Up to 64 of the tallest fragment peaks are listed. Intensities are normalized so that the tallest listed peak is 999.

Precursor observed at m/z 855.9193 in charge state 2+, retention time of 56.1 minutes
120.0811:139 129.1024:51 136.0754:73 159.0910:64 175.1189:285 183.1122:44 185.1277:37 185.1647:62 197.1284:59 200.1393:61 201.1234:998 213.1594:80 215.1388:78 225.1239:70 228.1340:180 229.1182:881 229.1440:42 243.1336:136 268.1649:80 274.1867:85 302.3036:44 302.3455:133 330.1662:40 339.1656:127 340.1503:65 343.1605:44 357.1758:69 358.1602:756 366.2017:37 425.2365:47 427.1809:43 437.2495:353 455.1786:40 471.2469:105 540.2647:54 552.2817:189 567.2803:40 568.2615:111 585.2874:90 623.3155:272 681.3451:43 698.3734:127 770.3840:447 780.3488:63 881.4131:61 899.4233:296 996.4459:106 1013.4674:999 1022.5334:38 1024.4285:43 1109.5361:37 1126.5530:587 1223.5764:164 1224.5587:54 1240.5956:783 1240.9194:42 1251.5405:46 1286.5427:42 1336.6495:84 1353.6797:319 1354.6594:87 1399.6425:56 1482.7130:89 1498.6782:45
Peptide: DLELNLNEFADYVR (very high, 99%)
Modified residues: none | Monoisotopic mass: 1709.8261 Da | Explained intensity: 86% | Backbone bonds with an ion: 12 of 13 | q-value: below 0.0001 | Taxon: Giardia duodenalis | Observed mass: 1709.824 Da | Order taken from the database: D1-L2
What each peak is: 120.08 -> Imm-F, 136.08 -> Imm-Y, 175.12 -> y1, 200.14 -> int(LN-CO), 201.12 -> a2, 215.14 -> int(LE-CO), 225.12 -> int(LE-H2O), 228.13 -> int(LN), 229.12 -> b2, 243.13 -> int(LE), 274.19 -> y2, 330.17 -> a3, 339.17 -> int(ELN-H2O), 340.15 -> b3-H2O, 357.18 -> int(ELN), 358.16 -> b3, 437.25 -> y3, 471.25 -> b4, 552.28 -> y4, 567.28 -> b5-H2O, 568.26 -> b5-NH3, 585.29 -> b5, 623.32 -> y5, 681.35 -> b6-NH3, 698.37 -> b6, 770.38 -> y6, 881.41 -> y7-H2O, 899.42 -> y7, 996.45 -> y8-NH3, 1013.47 -> y8, 1109.54 -> y9-NH3, 1126.55 -> y9, 1223.58 -> y10-NH3, 1240.60 -> y10, 1336.65 -> y11-NH3, 1353.68 -> y11, 1482.71 -> y12

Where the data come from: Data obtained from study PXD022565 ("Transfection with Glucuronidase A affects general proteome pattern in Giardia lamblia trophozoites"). Origin (species): Giardia duodenalis assemblage B. Conditions of this sample: strain: WBC6; material: trophozoites; genotype: wild type (untransfected); medium: modified TYI-S-33. The proteins had been digested by trypsin. The peptide ions were fragmented by HCD; the mass spectrometer was Q Exactive HF.